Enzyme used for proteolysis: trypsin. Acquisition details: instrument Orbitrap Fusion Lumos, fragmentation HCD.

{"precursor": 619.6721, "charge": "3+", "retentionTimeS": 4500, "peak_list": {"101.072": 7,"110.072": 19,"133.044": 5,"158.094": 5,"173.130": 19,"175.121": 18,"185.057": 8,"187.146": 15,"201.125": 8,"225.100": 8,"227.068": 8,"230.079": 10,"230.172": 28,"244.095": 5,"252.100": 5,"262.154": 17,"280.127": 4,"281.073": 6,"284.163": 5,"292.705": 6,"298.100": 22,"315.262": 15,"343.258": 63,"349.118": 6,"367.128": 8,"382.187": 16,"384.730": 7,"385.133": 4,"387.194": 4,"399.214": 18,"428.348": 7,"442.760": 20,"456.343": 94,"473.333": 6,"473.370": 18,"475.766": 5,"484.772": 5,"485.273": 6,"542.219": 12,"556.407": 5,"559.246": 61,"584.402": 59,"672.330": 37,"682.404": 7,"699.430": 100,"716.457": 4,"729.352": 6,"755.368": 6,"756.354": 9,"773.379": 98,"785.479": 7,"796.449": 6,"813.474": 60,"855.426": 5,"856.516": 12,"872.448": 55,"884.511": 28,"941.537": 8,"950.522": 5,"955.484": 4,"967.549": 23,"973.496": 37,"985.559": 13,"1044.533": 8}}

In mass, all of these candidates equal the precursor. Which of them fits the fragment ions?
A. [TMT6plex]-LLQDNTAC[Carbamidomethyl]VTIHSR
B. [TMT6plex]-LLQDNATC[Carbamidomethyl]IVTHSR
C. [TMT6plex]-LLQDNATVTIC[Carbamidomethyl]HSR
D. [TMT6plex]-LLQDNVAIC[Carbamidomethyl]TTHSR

Pick C, [TMT6plex]-LLQDNATVTIC[Carbamidomethyl]HSR.

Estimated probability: 0.99
Peak annotations:
m/z 699.43: b(4)
m/z 773.38: y(6)
m/z 456.34: b(2)
m/z 343.26: b(1)
m/z 559.25: y(4)
m/z 813.47: b(5)
m/z 584.40: b(3)
m/z 872.45: y(7)
m/z 672.33: y(5)
m/z 973.50: y(8)
m/z 230.17: tag ion
m/z 884.51: b(6)
m/z 967.55: b(7)-H2O
m/z 298.10: C[Carbamidomethyl]H internal
m/z 173.13: TV-CO internal
m/z 110.07: immonium H
m/z 399.21: y(3)
m/z 175.12: y(1)
m/z 262.15: y(2)
m/z 382.19: y(3)-NH3
m/z 315.26: a(1)
m/z 985.56: b(7)
m/z 542.22: y(4)-NH3
m/z 856.52: a(6)
m/z 230.08: DN internal
m/z 756.35: y(6)-NH3
m/z 1044.53: y(9)
m/z 201.13: TV internal
m/z 225.10: HS internal
m/z 785.48: a(5)
m/z 428.35: a(2)
m/z 682.40: b(4)-NH3
m/z 101.07: immonium Q
m/z 796.45: b(5)-NH3
m/z 755.37: y(6)-H2O
m/z 158.09: y(1)-NH3
m/z 556.41: a(3)
m/z 855.43: y(7)-NH3
m/z 133.04: immonium C(cam)
m/z 244.10: QD internal
m/z 387.19: y(6) 2+
m/z 280.13: y(4) 2+
m/z 385.13: C[Carbamidomethyl]HS internal
m/z 955.48: y(8)-H2O